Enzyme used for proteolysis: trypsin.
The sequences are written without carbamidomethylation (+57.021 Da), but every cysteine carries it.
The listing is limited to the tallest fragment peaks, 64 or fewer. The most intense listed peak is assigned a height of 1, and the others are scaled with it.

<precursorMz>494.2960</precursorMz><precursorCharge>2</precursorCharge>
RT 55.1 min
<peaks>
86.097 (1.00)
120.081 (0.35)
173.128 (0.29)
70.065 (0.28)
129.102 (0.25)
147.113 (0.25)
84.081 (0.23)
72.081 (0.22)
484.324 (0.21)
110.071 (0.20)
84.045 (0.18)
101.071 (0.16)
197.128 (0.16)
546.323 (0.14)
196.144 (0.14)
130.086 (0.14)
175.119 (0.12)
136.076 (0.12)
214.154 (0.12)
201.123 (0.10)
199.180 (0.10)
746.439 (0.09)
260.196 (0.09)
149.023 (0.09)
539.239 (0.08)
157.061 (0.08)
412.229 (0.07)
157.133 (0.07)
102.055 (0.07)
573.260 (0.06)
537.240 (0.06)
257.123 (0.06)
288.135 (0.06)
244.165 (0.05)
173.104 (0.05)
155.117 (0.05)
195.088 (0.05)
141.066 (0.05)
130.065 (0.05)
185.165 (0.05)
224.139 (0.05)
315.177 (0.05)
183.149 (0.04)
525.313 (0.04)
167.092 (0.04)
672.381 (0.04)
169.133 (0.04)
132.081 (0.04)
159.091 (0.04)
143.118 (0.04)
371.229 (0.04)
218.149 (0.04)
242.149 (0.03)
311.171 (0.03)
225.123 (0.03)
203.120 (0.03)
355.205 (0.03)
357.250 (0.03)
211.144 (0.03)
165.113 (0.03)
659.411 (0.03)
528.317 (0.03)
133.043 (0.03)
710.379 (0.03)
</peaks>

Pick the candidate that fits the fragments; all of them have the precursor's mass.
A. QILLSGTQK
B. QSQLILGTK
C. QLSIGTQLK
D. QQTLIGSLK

Which one? C, QLSIGTQLK. Matched fragment ions of the b and y series: 3 for A, 1 for B, 6 for C and 3 for D.

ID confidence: 99%
Annotation: 84.045 immonium Q-NH3, 84.081 immonium K-NH3, 86.097 immonium L/I, 101.071 a1, 129.102 y1-H2O, 130.086 y1-NH3, 147.113 y1, 214.154 a2, 224.139 b2-H2O, 225.123 b2-NH3, 242.149 b2, 260.196 y2, 311.171 b3-H2O, 371.229 y3-NH3, 528.317 y5-H2O, 546.323 y5, 659.411 y6, 710.379 b7-H2O, 746.439 y7